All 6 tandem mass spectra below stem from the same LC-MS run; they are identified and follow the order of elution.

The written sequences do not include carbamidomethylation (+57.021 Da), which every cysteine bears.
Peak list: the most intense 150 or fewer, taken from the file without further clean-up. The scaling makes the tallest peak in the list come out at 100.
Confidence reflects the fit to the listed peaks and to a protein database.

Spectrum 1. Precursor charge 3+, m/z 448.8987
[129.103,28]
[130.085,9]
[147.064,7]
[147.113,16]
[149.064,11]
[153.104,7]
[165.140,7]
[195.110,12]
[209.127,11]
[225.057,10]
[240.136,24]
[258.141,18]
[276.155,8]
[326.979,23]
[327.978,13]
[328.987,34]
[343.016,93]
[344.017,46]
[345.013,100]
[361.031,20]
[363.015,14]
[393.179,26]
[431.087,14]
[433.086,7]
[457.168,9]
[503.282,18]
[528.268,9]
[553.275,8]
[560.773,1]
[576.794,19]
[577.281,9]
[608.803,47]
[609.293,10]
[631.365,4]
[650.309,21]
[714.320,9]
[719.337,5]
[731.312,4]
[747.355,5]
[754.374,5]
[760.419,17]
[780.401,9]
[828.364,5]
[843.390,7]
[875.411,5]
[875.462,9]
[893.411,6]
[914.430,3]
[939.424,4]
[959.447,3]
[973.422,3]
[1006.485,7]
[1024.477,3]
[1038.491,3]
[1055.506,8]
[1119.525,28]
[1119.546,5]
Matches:
1. KPPM[+15.9949]DEKNLEK - 98%
Assigned peaks:
| m/z | ion |
|---|---|
| 147.11 | y1 |
| 276.16 | y2 |
| 503.28 | y4 |
| 631.37 | y5 |
| 760.42 | y6 |
| 875.46 | y7 |
| 1119.53 | y9 |
| 608.80 | y10++ |
| 714.32 | b6 |
| 129.10 | y1-H2O |
| 130.09 | y1-NH3 |
| 258.14 | y2-H2O |
| 576.79 | y10-CH4SO++ |
| 209.13 | b2-NH3 |
| 153.10 | b3-H2O++ |
| 939.42 | b8-NH3 |

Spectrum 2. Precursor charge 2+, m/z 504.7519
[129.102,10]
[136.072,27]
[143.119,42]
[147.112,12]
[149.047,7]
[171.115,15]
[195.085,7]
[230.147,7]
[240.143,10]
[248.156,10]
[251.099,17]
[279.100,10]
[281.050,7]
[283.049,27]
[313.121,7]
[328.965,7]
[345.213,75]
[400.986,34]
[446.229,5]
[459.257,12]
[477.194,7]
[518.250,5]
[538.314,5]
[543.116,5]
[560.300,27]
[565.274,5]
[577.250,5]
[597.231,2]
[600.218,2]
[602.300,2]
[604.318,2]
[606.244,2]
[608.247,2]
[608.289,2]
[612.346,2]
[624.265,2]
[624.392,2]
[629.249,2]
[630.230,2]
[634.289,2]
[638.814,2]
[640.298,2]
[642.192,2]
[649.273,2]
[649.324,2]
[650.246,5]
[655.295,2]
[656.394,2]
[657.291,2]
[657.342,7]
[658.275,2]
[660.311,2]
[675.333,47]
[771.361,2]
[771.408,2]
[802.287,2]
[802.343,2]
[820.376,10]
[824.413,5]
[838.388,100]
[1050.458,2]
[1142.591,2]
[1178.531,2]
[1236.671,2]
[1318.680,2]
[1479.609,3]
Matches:
1. AVYDTNPTK - 99%
Assigned peaks:
| m/z | ion |
|---|---|
| 147.11 | y1 |
| 345.21 | y3 |
| 459.26 | y4 |
| 560.30 | y5 |
| 675.33 | y6 |
| 838.39 | y7 |
| 171.12 | b2 |
| 129.10 | y1-H2O |
| 230.15 | y2-H2O |
| 820.38 | y7-H2O |
| 143.12 | a2 |
| 279.10 | int YD |

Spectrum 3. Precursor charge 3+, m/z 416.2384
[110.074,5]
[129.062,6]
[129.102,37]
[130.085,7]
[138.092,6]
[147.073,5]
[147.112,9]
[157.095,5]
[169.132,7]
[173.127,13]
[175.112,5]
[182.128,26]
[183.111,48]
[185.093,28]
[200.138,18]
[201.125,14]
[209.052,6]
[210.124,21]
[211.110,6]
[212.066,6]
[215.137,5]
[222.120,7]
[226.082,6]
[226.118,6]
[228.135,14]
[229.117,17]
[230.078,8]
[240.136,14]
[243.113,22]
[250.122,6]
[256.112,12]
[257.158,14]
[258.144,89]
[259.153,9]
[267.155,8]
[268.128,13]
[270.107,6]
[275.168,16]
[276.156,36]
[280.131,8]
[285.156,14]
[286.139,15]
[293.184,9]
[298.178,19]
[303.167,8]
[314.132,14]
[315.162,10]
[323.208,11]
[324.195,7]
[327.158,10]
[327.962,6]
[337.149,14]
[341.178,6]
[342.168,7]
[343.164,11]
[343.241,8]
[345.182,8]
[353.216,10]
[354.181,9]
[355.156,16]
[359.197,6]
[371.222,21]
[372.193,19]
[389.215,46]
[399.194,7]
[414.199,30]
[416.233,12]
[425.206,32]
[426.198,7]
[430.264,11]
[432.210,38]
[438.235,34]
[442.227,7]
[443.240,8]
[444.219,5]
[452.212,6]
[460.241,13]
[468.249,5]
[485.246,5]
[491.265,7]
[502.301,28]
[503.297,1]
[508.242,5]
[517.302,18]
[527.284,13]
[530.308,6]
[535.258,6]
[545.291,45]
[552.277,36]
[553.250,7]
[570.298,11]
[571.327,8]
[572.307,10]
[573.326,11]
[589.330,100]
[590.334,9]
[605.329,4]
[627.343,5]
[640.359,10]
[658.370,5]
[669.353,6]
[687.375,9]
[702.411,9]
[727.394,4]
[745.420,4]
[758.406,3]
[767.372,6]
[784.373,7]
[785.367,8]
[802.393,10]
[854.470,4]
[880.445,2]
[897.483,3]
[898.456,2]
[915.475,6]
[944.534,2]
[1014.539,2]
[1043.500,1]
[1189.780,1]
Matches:
1. SSKELLSLNQK - 99%
Assigned peaks:
| m/z | ion |
|---|---|
| 147.11 | y1 |
| 275.17 | y2 |
| 389.22 | y3 |
| 502.30 | y4 |
| 589.33 | y5 |
| 702.41 | y6 |
| 944.53 | y8 |
| 303.17 | b3 |
| 432.21 | b4 |
| 545.29 | b5 |
| 658.37 | b6 |
| 745.42 | b7 |
| 129.10 | y1-H2O |
| 130.09 | y1-NH3 |
| 258.14 | y2-NH3 |
| 372.19 | y3-NH3 |
| 571.33 | y5-H2O |
| 572.31 | y5-NH3 |
| 285.16 | b3-H2O |
| 286.14 | b3-NH3 |
| 414.20 | b4-H2O |
| 527.28 | b5-H2O |
| 640.36 | b6-H2O |
| 727.39 | b7-H2O |
| 590.33 | y5 M+1 |

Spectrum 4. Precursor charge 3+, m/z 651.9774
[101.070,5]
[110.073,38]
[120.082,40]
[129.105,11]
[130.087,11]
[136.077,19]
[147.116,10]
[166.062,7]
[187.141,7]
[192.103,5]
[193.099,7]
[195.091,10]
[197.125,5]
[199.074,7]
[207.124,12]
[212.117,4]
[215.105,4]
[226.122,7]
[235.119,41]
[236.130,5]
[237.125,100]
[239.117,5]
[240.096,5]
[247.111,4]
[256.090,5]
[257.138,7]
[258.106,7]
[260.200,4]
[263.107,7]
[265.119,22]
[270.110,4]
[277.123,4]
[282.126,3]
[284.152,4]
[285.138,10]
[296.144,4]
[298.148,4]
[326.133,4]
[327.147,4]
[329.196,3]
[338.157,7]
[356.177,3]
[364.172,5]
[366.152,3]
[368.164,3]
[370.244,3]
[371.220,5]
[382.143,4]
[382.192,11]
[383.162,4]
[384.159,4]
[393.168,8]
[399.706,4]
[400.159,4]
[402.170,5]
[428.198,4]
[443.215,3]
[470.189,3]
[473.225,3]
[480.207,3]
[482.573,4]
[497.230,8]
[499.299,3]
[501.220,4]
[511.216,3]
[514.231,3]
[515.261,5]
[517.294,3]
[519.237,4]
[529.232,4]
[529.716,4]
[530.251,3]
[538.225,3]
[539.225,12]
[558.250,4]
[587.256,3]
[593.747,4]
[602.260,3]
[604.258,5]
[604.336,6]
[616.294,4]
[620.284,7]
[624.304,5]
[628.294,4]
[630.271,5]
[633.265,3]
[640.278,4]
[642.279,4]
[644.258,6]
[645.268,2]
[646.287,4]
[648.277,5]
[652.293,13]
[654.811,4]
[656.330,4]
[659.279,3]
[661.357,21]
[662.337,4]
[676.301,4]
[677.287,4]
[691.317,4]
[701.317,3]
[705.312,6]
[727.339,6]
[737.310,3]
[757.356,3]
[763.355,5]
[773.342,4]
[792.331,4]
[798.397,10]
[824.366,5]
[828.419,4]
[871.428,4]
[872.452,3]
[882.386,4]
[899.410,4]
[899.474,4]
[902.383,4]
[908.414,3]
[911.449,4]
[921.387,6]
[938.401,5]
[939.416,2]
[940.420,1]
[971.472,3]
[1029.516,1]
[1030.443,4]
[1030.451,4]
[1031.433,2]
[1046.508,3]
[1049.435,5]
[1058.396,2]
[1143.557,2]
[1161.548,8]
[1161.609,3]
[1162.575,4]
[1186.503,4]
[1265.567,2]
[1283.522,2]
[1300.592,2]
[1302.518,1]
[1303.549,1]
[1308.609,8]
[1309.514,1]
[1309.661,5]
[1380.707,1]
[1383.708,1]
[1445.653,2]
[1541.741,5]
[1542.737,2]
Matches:
1. TYFPHFDFTHGSEQIK - 99%
Assigned peaks:
| m/z | ion |
|---|---|
| 147.12 | y1 |
| 260.20 | y2 |
| 517.29 | y4 |
| 604.34 | y5 |
| 661.36 | y6 |
| 798.40 | y7 |
| 399.71 | y7++ |
| 899.47 | y8 |
| 1046.51 | y9 |
| 1161.55 | y10 |
| 1308.61 | y11 |
| 654.81 | y11++ |
| 1445.65 | y12 |
| 265.12 | b2 |
| 646.29 | b5 |
| 130.09 | y1-NH3 |
| 370.24 | y3-H2O |
| 1029.52 | y9-NH3 |
| 515.26 | y9-NH3++ |
| 1143.56 | y10-H2O |
| 763.36 | y13-NH3++ |
| 247.11 | b2-H2O |
| 628.29 | b5-H2O |
| 519.24 | b8-H2O++ |
| 237.13 | a2 |
| 207.12 | int PH-CO |
| 235.12 | int PH |
| 240.10 | int EQ-H2O |
| 258.11 | int EQ |
| 400.16 | int HFD |
| 511.22 | int FDFT |
| 101.07 | Q immonium |
| 110.07 | H immonium |
| 120.08 | F immonium |
| 136.08 | Y immonium |

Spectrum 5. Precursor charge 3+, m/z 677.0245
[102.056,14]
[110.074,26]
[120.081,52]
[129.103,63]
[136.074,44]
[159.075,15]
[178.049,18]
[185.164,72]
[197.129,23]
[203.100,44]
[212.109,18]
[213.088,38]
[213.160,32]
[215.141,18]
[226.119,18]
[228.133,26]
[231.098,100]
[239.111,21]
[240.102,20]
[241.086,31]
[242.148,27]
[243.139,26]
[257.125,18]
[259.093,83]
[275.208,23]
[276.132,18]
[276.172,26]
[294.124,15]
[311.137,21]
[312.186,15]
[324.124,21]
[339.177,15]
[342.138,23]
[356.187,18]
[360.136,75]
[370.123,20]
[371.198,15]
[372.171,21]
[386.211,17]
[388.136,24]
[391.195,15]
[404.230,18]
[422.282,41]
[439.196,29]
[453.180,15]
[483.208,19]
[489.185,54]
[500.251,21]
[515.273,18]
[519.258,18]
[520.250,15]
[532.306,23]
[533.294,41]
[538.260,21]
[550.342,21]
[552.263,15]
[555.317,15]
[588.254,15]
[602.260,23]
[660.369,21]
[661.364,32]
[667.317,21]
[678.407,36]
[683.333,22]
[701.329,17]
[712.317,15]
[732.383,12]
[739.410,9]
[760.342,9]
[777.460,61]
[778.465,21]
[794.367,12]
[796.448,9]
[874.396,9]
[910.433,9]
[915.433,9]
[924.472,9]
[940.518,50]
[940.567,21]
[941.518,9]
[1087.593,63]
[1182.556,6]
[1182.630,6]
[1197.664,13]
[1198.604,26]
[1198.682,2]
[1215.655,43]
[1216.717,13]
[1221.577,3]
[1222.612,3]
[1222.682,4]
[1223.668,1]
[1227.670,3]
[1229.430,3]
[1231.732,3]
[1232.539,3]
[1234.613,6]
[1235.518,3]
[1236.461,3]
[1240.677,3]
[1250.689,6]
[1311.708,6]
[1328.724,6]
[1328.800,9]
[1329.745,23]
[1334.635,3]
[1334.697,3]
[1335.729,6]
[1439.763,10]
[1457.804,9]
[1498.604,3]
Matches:
1. IVTEEEIQFYVQQFKK - 99%
Assigned peaks:
| m/z | ion |
|---|---|
| 275.21 | y2 |
| 422.28 | y3 |
| 550.34 | y4 |
| 777.46 | y6 |
| 940.52 | y7 |
| 1087.59 | y8 |
| 1215.66 | y9 |
| 1328.72 | y10 |
| 1457.80 | y11 |
| 213.16 | b2 |
| 701.33 | b6 |
| 129.10 | y1-H2O |
| 661.36 | y5-NH3 |
| 1198.60 | y9-NH3 |
| 1311.71 | y10-NH3 |
| 1439.76 | y11-H2O |
| 683.33 | b6-H2O |
| 924.47 | b8-H2O |
| 1234.61 | b10-H2O |
| 1334.64 | b11-NH3 |
| 185.16 | a2 |
| 370.12 | int EEE-H2O |
| 388.14 | int EEE |
| 391.20 | int YVQ |
| 404.23 | int QFK |
| 439.20 | int QFY |
| 489.19 | int TEEE |
| 519.26 | int YVQQ |
| 102.06 | E immonium |
| 120.08 | F immonium |
| 136.07 | Y immonium |
| 778.47 | y6 M+1 |
| 941.52 | y7 M+1 |

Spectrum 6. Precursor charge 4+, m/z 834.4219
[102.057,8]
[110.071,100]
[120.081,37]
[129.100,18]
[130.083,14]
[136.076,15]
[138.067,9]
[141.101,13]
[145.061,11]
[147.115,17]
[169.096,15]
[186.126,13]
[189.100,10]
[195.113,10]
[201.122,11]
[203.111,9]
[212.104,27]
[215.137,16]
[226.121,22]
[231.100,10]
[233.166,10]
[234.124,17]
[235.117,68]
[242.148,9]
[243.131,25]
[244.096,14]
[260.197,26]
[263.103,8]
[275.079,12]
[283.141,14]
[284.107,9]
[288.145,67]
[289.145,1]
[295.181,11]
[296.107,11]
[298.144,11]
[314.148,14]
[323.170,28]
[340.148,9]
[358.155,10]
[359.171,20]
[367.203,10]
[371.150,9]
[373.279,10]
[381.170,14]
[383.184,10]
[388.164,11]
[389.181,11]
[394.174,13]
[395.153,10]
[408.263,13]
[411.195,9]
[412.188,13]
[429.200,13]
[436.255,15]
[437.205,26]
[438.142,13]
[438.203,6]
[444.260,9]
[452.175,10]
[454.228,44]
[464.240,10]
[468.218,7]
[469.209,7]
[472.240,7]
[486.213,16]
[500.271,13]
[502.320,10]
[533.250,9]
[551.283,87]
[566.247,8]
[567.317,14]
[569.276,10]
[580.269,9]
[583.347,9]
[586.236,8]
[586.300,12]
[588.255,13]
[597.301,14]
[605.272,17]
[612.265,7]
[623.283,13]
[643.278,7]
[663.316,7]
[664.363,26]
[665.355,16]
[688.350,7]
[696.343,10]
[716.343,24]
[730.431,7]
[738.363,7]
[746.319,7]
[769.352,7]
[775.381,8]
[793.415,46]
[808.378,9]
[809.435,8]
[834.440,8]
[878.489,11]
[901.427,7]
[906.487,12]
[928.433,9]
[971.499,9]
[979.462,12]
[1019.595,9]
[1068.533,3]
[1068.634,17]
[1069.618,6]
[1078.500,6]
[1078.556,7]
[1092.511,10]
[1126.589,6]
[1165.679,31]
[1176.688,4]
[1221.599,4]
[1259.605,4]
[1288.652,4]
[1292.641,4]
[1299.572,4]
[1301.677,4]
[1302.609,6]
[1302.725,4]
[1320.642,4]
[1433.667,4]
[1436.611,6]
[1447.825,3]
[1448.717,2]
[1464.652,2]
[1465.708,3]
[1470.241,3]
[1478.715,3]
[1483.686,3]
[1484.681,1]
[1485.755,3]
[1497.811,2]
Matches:
1. HPAENGKPNFLNCYVSGFHPPQIDIELLK - 90%
Assigned peaks:
| m/z | ion |
|---|---|
| 147.12 | y1 |
| 260.20 | y2 |
| 373.28 | y3 |
| 502.32 | y4 |
| 730.43 | y6 |
| 1068.63 | y9 |
| 1165.68 | y10 |
| 583.35 | y10++ |
| 1302.73 | y11 |
| 235.12 | b2 |
| 1092.51 | b10 |
| 129.10 | y1-H2O |
| 1292.64 | y22-NH3++ |
| 288.15 | b3-H2O |
| 588.26 | b6-H2O |
| 716.34 | b7-H2O |
| 359.17 | b7-NH3++ |
| 928.43 | b9-NH3 |
| 1302.61 | b12-NH3 |
| 323.17 | int PPQ |
| 388.16 | int LNC |
| 436.26 | int PPQI |
| 438.14 | int NCY |
| 454.23 | int PQID |
| 551.28 | int PPQID |
| 586.30 | int PNFLN |
| 597.30 | int PAENGK |
| 664.36 | int PPQIDI |
| 110.07 | H immonium |
| 120.08 | F immonium |
| 136.08 | Y immonium |

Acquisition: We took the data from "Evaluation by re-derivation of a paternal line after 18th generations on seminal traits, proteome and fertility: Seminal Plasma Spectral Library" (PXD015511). Organism: Oryctolagus cuniculus. Conditions of this sample: strain: paternal line R; material: seminal plasma; extract: 1D SDS-PAGE gel slices, in-gel trypsin digest. Cleaved with trypsin. Measured on TripleTOF 5600.